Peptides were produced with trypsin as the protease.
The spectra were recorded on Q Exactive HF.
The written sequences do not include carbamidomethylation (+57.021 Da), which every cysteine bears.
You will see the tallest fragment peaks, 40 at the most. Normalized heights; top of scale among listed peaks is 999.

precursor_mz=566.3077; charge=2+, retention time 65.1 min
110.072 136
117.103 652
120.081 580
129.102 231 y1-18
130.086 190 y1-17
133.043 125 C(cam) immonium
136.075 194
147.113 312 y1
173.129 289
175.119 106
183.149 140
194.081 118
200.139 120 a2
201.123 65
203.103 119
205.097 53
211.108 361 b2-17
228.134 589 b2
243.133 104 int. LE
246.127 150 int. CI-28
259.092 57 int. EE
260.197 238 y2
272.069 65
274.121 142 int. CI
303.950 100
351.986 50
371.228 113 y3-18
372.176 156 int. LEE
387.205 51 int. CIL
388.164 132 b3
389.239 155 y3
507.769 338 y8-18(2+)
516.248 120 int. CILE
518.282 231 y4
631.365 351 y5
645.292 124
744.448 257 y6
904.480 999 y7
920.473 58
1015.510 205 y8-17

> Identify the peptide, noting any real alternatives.
VQCILEELK
Confidence in the match: 99%
Could also be: none in contention